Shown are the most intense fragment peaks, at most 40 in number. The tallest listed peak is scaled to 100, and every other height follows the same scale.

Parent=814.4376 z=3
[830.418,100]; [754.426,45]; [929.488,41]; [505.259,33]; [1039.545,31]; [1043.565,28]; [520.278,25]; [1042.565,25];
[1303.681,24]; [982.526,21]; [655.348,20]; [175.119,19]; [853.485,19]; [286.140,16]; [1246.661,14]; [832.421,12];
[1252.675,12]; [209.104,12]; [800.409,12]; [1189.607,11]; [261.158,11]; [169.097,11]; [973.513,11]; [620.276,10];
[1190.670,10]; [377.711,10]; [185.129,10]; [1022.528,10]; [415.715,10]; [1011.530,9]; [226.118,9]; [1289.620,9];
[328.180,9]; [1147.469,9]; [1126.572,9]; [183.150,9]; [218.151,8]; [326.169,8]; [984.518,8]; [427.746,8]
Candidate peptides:
* QRAEAVVVEGVGGFIVPLDMGAAR (almost certain, 98%)
Formula: C107H177N31O32S; Explained intensity: 76%; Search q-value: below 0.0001; Protein: ATP-dependent dethiobiotin synthetase BioD (bioD, Q1LS74); Protein's organism: Cupriavidus metallidurans; Observed mass: 2440.291 Da; Order taken from the database: Q1-A3, E4-V6, P17-L18, M20-A23
Fragment matches:
[830.418,100] [y8]; [754.426,45] [b7]; [929.488,41] [y9]; [505.259,33] [y5]; [1039.545,31] [b10]; [1043.565,28] [y21^2]; [520.278,25] [b10^2]; [1042.565,25] [y10];
[1303.681,24] [y13]; [982.526,21] [b9]; [655.348,20] [b6]; [175.119,19] [y1]; [853.485,19] [b8]; [286.140,16] [int VEG]; [1246.661,14] [y12]; [832.421,12] [none];
[1252.675,12] [b13]; [209.104,12] [none]; [800.409,12] [none]; [1189.607,11] [none]; [261.158,11] [int FI]; [169.097,11] [none]; [973.513,11] [none]; [620.276,10] [y6];
[1190.670,10] [none]; [377.711,10] [b7^2]; [185.129,10] [none]; [1022.528,10] [b10-NH3]; [415.715,10] [y8^2]; [1011.530,9] [none]; [226.118,9] [none]; [1289.620,9] [none];
[328.180,9] [b6^2]; [1147.469,9] [none]; [1126.572,9] [none]; [183.150,9] [none]; [218.151,8] [none]; [326.169,8] [int PLD]; [984.518,8] [none]; [427.746,8] [none]

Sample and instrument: The sample comes from Cupriavidus metallidurans CH34. Experimental condition: medium: Tris-buffered mineral salt medium with sodium gluconate. Digestion protease: trypsin. How were the spectra acquired? On Orbitrap Exploris 480, using HCD.